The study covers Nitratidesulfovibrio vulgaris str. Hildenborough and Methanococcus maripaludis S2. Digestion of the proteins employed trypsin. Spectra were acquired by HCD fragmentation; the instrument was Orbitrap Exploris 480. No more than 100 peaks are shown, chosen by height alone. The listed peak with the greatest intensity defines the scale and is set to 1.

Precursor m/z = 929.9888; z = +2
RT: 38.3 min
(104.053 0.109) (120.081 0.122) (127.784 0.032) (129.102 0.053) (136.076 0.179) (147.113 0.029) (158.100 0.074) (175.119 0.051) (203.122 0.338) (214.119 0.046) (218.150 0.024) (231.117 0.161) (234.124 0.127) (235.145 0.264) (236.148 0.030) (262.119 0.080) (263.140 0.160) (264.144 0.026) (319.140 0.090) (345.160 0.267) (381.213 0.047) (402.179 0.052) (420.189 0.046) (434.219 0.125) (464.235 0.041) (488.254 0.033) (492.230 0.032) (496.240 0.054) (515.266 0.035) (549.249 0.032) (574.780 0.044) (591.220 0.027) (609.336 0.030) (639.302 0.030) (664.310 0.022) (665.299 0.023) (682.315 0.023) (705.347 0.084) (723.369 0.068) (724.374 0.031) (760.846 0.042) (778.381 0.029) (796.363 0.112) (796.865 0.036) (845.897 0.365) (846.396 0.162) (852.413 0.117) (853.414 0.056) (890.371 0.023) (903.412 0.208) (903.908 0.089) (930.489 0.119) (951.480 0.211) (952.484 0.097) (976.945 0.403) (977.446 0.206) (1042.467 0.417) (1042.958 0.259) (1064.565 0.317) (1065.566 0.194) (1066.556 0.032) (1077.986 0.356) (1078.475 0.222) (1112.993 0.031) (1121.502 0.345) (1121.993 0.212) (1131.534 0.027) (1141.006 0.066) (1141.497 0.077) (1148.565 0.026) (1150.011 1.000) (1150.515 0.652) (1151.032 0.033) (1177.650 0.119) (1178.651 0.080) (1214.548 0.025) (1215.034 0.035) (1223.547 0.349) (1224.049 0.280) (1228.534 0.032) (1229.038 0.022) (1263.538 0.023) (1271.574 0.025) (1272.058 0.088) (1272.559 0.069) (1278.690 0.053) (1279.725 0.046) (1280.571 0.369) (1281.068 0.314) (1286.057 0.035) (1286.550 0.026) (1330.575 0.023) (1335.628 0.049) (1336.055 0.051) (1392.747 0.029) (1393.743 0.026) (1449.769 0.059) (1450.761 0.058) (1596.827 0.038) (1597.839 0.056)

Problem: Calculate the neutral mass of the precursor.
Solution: Computed: 1857.963 Da. Method: (m/z − 1.00728) × 2.

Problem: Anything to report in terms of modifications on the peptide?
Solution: No modifications to list.

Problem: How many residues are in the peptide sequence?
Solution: 16 residues.

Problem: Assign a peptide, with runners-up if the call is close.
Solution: YVFGNTIIVENLDYAK (0.99)

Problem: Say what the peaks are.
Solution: 120.08 = F immonium, 129.10 = y1-H2O, 136.08 = Y immonium, 147.11 = y1, 218.15 = y2, 235.15 = a2, 236.15 = a2 M+1, 263.14 = b2, 264.14 = b2 M+1, 319.14 = int(FGN), 381.21 = y3, 420.19 = int(FGNT), 496.24 = y4, 664.31 = b6-H2O, 665.30 = b6-NH3, 682.32 = b6, 723.37 = y6, 724.37 = y6 M+1, 778.38 = b7-NH3, 852.41 = y7, 853.41 = y7 M+1, 951.48 = y8, 952.48 = y8 M+1, 1064.57 = y9, 1065.57 = y9 M+1, 1177.65 = y10, 1178.65 = y10 M+1, 1278.69 = y11, 1392.75 = y12, 1393.74 = y12 M+1, 1449.77 = y13, 1450.76 = y13 M+1, 1596.83 = y14, 1597.84 = y14 M+1
Likely also present: MVNFGSAMFDVANEEGLASDRDQMR/3 at m/z 930.75, with 175.12 = y1, 231.12 = b2, 345.16 = b3, 434.22 = y3, 492.23 = b4, 549.25 = b5, 705.35 = y5